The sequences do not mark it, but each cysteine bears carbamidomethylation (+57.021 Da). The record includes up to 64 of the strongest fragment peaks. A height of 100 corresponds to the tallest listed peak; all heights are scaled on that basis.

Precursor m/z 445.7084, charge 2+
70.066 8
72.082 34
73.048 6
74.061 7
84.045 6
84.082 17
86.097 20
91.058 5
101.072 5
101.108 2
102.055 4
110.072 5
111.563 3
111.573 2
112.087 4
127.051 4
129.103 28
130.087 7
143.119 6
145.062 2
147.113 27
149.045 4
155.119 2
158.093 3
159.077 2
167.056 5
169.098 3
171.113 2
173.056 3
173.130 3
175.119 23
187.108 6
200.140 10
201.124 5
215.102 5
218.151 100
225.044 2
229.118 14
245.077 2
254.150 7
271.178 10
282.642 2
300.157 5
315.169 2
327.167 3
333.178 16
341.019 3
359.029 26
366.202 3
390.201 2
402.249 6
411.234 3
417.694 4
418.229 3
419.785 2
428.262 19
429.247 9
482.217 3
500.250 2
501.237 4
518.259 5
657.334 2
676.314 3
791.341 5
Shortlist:
1. VDEEAEAK [very strong, 99%]
PTMs: none; Precursor mass error: -0.7 ppm; Bonds covered: 5 of 7; Source protein: Pre-rRNA-processing protein TSR1 homolog (TSR1, Q2NL82); Taxon: Homo sapiens; Neutral mass: 889.402 Da; Stretches of unproven order: A5-E6
Peak annotations: 147.113 -> y1; 218.151 -> y2; 418.229 -> y4; 676.314 -> y6; 791.341 -> y7; 215.102 -> b2; 129.103 -> y1-H2O; 130.087 -> y1-NH3; 200.140 -> y2-H2O; 201.124 -> y2-NH3; 187.108 -> a2; 72.082 -> imm V; 84.045 -> imm E-H2O; 84.082 -> imm K-NH3; 101.108 -> imm K; 102.055 -> imm E

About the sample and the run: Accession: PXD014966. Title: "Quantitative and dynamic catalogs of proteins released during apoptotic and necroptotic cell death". Sample species: Homo sapiens. Conditions of this sample: time: 7 h; method: label-free. Proteolysis was carried out with trypsin. Frag. method: HCD.